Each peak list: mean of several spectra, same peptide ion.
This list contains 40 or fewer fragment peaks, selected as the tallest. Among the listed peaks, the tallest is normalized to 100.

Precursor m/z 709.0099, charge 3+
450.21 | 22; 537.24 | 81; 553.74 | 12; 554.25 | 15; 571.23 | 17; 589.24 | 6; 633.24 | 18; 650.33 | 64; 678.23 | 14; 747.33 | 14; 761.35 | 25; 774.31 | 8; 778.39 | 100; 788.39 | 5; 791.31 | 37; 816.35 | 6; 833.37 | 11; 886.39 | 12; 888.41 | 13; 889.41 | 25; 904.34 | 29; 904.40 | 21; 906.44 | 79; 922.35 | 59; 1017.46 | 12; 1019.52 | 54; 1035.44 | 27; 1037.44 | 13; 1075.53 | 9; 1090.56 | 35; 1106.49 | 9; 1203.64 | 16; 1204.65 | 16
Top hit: AMSASDDLMLALQQLSSESK
Reliability: very strong
PTMs: none; Molecular formula: C87H149N23O34S2; Calculated mass: 2124.0079 Da; Matched intensity: 77%; Order not shown by the fragments: A1-D7, S17-K20
Peak labels: 450.21: y4, 537.24: y5, 650.33: y6, 678.23: b7, 761.35: y7-NH3, 778.39: y7, 791.31: b8, 889.41: y8-NH3, 904.34: b9-H2O, 906.44: y8, 922.35: b9, 1019.52: y9, 1035.44: b10, 1090.56: y10, 1203.64: y11, 1204.65: y11 isotope

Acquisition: Material from Zea mays was analysed. Fragmentation technique: CID.